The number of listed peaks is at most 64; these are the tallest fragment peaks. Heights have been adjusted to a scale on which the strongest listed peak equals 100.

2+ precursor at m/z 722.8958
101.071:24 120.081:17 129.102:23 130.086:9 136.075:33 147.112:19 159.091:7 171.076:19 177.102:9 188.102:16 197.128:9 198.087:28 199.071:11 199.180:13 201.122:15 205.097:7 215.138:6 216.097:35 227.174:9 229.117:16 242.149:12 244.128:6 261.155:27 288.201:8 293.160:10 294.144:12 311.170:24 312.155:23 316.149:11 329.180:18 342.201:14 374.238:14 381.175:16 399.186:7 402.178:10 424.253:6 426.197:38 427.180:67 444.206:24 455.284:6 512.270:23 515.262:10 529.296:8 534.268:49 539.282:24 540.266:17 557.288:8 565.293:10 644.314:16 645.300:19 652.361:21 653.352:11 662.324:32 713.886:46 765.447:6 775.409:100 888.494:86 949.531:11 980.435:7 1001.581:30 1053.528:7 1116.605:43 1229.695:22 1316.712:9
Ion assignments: a1 (101.07), y1-H2O (129.10), y1-NH3 (130.09), y1 (147.11), a2 (188.10), b2-H2O (198.09), b2-NH3 (199.07), int(II-CO) (199.18), int(SL) (201.12), b2 (216.10), int(II) (227.17), int(LD) (229.12), int(LQ) (242.15), y2-NH3 (244.13), y2 (261.16), b3-H2O (311.17), b3-NH3 (312.16), int(SLD) (316.15), b3 (329.18), int(LDI) (342.20), y3 (374.24), int(LQC[Carbamidomethyl]) (402.18), b4-H2O (426.20), b4-NH3 (427.18), b4 (444.21), int(LDII) (455.28), int(ILQC[Carbamidomethyl]) (515.26), a5 (529.30), y4 (534.27), b5-H2O (539.28), b5-NH3 (540.27), b5 (557.29), y5-NH3 (645.30), b6-H2O (652.36), b6-NH3 (653.35), y5 (662.32), parent-H2O²⁺ (713.89), b7-H2O (765.45), y6 (775.41), y7 (888.49), y8 (1001.58), b9-H2O (1053.53), y9 (1116.61), y10 (1229.70), y11 (1316.71)
Peptide call: QSLDIILQC[Carbamidomethyl]LNK (prob. 99%)
Theoretical neutral mass: 1443.7756 Da; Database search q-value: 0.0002; From protein: Complex I-49kD (LOC116303509, A0A6P8IPW9); Protein positions: 344-355; Observed mass: 1443.777 Da; Residues the ladder does not order: none

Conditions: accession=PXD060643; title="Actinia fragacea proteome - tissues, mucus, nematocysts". Sample: Actinia fragacea. Protein digestion was performed with trypsin. MS instrument: Q Exactive HF.